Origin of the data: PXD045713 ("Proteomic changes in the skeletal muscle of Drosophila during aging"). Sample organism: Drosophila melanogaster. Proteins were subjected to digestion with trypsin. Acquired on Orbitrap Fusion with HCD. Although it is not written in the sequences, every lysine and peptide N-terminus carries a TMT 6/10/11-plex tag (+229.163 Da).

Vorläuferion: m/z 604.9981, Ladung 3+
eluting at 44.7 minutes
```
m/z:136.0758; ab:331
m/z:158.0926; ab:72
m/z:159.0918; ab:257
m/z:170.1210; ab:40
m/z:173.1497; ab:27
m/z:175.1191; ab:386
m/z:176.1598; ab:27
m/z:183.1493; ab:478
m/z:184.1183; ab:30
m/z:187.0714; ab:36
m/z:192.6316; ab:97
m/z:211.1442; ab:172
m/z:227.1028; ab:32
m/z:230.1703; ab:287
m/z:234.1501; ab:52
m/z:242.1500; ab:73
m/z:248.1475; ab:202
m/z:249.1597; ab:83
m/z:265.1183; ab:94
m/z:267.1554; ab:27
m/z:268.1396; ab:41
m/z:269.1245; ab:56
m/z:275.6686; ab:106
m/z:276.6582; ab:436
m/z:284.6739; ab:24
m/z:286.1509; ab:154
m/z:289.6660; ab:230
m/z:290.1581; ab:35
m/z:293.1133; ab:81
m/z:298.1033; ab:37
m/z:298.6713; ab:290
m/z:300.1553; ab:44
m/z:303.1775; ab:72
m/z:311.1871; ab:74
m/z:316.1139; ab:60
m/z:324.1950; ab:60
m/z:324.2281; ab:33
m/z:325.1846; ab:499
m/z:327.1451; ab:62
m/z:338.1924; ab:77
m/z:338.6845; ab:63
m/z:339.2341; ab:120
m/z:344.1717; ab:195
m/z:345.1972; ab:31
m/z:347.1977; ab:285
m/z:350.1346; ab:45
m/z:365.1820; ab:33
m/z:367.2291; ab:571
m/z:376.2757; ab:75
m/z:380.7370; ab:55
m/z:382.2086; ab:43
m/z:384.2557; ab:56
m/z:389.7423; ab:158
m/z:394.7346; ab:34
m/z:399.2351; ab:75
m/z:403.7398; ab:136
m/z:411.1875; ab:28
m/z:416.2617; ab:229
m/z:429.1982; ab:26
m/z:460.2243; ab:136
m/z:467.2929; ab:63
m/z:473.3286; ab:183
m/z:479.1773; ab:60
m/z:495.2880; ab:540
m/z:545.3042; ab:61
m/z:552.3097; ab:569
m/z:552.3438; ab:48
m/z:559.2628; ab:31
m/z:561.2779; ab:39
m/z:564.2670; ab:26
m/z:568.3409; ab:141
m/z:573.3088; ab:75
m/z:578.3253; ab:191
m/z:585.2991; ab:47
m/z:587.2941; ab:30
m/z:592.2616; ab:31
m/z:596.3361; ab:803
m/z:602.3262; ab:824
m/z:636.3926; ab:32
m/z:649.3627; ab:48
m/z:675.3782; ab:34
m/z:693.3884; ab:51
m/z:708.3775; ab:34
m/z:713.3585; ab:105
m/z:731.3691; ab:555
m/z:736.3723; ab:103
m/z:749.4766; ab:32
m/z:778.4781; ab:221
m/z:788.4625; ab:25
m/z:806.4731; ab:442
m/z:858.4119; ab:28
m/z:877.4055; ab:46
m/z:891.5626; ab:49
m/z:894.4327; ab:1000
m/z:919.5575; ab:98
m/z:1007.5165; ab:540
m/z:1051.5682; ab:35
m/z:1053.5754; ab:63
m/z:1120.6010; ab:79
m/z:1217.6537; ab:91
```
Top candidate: HQTPIIYEGELQR, probability 0.99
PTMs: only the fixed ones; Calculated monoisotopic mass: 1811.9733 Da; Bond coverage: 12 of 12; Protein's organism: Drosophila melanogaster
Annotated peaks:
Y immonium: 136.08
y1-NH3: 158.09
y1: 175.12
internal PI-CO: 183.15
b1++: 184.12
internal EG: 187.07
internal PI: 211.14
tag ion: 230.17
internal LQ: 242.15
b2++: 248.15
internal YE-CO: 265.12
y2-NH3: 286.15
b3-H2O++: 289.67
b3-NH3++: 290.16
internal YE: 293.11
internal EGE-H2O: 298.10
b3++: 298.67
internal GEL: 300.16
y2: 303.18
internal EGE: 316.11
internal PII: 324.23
b4-H2O++: 338.19
b4-NH3++: 338.68
a1: 339.23
b4++: 347.20
internal YEG: 350.13
b1: 367.23
b5-H2O++: 394.73
y3-NH3: 399.24
b5++: 403.74
y3: 416.26
internal EGEL: 429.20
a2: 467.29
internal YEGE: 479.18
b2: 495.29
y4: 545.30
a3: 568.34
b3-H2O: 578.33
y5-NH3: 585.30
b3: 596.34
y5: 602.33
b4-H2O: 675.38
b4: 693.39
y6-H2O: 713.36
y6: 731.37
a5: 778.48
b5-H2O: 788.46
b5: 806.47
y7-NH3: 877.41
a6: 891.56
y7: 894.43
b6: 919.56
y8: 1007.52
y9: 1120.60
y10: 1217.65